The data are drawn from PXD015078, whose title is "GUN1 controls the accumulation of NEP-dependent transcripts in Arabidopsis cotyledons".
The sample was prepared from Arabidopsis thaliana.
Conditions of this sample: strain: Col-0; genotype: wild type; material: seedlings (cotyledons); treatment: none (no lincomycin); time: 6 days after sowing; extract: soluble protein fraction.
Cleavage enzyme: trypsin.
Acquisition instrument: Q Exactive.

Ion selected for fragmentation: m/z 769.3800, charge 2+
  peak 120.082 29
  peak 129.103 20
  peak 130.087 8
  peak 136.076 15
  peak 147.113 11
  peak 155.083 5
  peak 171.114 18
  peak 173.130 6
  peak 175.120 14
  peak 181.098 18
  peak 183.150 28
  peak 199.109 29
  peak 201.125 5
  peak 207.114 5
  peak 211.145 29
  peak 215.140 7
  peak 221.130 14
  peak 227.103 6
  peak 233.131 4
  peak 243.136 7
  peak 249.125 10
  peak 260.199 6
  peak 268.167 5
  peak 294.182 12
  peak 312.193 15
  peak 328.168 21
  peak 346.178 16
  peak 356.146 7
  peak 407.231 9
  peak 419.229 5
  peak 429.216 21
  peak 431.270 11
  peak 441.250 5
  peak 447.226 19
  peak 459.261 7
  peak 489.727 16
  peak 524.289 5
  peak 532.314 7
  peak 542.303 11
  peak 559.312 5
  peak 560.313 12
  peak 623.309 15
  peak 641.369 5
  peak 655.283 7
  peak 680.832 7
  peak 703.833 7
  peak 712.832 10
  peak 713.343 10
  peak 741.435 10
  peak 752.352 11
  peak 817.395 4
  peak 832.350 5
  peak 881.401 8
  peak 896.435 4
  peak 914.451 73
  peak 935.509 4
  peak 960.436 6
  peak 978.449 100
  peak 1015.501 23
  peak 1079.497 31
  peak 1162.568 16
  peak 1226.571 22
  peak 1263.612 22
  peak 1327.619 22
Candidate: LPTFTPEESEM[Oxidation]LK 99%
Elemental formula: C68H108N14O24S
Monoisotopic mass: 1536.7382 Da
Error: +4.7 ppm
Bond coverage: 11 of 12
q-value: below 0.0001
Neutral mass: 1536.745 Da
Stretches of unproven order: S9-E10
Fragment annotation: 120.082 [imm F] | 129.103 [y1-H2O] | 130.087 [y1-NH3] | 147.113 [y1] | 171.114 [internal PT-CO] | 181.098 [internal PT-H2O] | 183.150 [a2] | 199.109 [internal PT] | 211.145 [b2] | 221.130 [internal TF-CO] | 227.103 [internal PE] | 249.125 [internal TF] | 260.199 [y2] | 294.182 [b3-H2O] | 312.193 [b3] | 328.168 [internal PTF-H2O] | 346.178 [internal PTF] | 356.146 [internal PEE] | 407.231 [y3] | 431.270 [a4] | 441.250 [b4-H2O] | 447.226 [internal PTFT] | 459.261 [b4] | 489.727 [y8^2] | 532.314 [a5] | 542.303 [b5-H2O] | 559.312 [y5-CH4SO] | 560.313 [b5] | 623.309 [y5] | 703.833 [y12-H2O^2] | 712.832 [y12^2] | 752.352 [y6] | 817.395 [y7-CH4SO] | 881.401 [y7] | 914.451 [y8-CH4SO] | 960.436 [y8-H2O] | 978.449 [y8] | 1015.501 [y9-CH4SO] | 1079.497 [y9] | 1162.568 [y10-CH4SO] | 1226.571 [y10] | 1263.612 [y11-CH4SO] | 1327.619 [y11]